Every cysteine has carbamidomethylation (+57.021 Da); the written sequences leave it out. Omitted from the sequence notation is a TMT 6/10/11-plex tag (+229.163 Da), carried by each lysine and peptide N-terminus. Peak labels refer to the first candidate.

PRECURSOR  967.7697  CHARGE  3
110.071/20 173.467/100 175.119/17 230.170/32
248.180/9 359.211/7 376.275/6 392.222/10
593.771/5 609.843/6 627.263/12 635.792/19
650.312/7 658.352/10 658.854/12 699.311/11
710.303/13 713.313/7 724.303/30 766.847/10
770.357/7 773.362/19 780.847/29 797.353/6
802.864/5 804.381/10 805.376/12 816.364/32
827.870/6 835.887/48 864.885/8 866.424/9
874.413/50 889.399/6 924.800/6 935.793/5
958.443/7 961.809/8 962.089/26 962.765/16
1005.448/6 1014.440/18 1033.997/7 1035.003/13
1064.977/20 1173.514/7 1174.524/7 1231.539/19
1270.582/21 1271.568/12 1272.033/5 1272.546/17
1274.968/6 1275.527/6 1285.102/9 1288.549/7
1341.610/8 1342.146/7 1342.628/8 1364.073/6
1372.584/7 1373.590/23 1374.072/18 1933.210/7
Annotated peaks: no assignments
Top hit: no peptide assigned

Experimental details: Species sampled: Thermochaetoides thermophila. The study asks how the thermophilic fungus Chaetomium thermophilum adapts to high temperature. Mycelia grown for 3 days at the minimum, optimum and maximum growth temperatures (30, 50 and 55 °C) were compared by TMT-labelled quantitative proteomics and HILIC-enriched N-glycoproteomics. Recorded for this sample: strain: CGMCC 3.17990; material: mycelium; medium: CCM medium; time: 3 days growth; temperature: 30, 50 and 55 °C mixed in one TMT set; fraction: 2. The peptides result from digestion with trypsin. Which instrument and fragmentation? Q Exactive Plus and HCD.